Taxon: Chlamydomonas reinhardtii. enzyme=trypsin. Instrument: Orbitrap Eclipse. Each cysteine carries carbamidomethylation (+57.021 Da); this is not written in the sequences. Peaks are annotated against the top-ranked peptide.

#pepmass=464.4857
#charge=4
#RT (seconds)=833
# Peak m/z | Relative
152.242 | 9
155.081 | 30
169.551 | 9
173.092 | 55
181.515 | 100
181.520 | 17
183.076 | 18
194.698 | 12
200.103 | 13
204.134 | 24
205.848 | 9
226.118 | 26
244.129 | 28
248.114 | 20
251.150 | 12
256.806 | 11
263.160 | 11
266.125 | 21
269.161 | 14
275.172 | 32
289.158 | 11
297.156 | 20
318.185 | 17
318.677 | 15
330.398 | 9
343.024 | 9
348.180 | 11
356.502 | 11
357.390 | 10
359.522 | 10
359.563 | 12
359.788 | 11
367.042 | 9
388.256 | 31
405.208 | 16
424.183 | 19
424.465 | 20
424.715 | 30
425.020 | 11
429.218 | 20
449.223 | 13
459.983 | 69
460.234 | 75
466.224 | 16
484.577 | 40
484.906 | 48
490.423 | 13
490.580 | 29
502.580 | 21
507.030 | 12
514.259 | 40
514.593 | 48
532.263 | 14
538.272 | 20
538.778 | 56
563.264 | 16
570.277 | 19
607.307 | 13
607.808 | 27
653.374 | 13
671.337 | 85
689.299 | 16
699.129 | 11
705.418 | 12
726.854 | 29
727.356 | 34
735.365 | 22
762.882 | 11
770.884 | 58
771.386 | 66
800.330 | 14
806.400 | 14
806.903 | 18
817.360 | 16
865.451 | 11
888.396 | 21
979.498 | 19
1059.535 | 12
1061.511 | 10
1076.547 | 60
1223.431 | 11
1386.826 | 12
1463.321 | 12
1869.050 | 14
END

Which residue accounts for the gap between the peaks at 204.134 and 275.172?
Here the gap is 71.038, a match for alanine (A) with its residue mass of 71.037.

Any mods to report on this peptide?
No.

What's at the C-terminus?
Lysine, i.e. K.

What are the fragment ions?
internal-PG: 155.081
internal-AT: 173.092
internal-AQ: 200.103
y2: 204.134
b3-H2O: 226.118
b3: 244.129
internal-HL: 251.150
y7+++: 256.806
y5++: 263.160
internal-QH: 266.125
y3: 275.172
y8+++: 289.158
b4-H2O: 297.156
y6-NH3++: 318.677
y11+++: 359.522
y4: 388.256
y12+++: 405.208
internal-PGGPD: 424.183
y8-NH3++: 424.715
parent-H2O++++: 459.983
parent-NH3++++: 460.234
y15+++: 490.580
b6: 514.259
y11++: 538.778
b19+++: 570.277
y12++: 607.307
y6: 653.374
y14++: 671.337
y15-NH3++: 726.854
y15-NH3++ iso1: 727.356
y15++: 735.365
y16++: 770.884
y16++ iso1: 771.386
y17++: 806.400
y17++ iso1: 806.903
y8: 865.451
y10: 979.498
y11: 1076.547

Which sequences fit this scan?
AATAAQGAHPGGPDQHLAGK
P(correct): 99%
Other contenders: -

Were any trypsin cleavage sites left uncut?
No, none.

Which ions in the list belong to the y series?
y2, y3, y4, y5, y6, y7, y8, y10, y11, y12, y14, y15, y16 and y17.

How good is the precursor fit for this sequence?
We calculate m/z 464.4856, so the error is +0.2 ppm.

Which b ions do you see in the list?
b3, b6 and b19.